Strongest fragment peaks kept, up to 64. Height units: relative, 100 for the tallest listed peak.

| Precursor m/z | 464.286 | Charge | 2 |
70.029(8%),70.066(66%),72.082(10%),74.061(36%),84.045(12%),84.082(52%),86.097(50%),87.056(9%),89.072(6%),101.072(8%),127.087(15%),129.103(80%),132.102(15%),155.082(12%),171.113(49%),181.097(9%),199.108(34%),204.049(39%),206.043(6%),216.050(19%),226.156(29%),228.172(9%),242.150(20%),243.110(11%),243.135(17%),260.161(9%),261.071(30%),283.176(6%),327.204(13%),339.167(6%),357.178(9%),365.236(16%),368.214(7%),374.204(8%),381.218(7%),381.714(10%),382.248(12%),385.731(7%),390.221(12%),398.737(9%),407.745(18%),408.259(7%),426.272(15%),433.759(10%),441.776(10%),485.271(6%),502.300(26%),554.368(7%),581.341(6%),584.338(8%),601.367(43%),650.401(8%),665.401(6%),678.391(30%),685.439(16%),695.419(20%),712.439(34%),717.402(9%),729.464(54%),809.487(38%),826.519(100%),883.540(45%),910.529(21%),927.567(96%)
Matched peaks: 70.066 = imm P, 72.082 = imm V, 74.061 = a1, 84.045 = imm Q-NH3, 84.082 = imm K-NH3, 86.097 = imm L/I, 87.056 = imm N, 101.072 = imm Q, 132.102 = y1, 171.113 = a2, 181.097 = b2-H2O, 199.108 = b2, 226.156 = int. PK, 228.172 = int. KV, 242.150 = y2-H2O, 243.110 = int. NQ, 243.135 = y2-NH3, 260.161 = y2, 327.204 = b3, 357.178 = y3-NH3, 365.236 = y6++, 374.204 = y3, 390.221 = b7-NH3++, 398.737 = b7++, 408.259 = b4-H2O, 426.272 = b4, 485.271 = y4-NH3, 502.300 = y4, 554.368 = b5, 584.338 = y5-NH3, 601.367 = y5, 650.401 = b6-H2O, 695.419 = int. PKVKNQ, 712.439 = y6-NH3, 729.464 = y6, 809.487 = y7-NH3, 826.519 = y7, 927.567 = precursor
Match: TPKVKNQL, 0.99
Theoretical neutral mass: 926.5549 Da | Stretches of unproven order: none

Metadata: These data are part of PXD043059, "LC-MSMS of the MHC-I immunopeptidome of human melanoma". Origin (species): Homo sapiens. The sample: extract: MHC class I immunoprecipitated peptides. The peptides were measured without protease digestion. Spectra were acquired on orbitrap.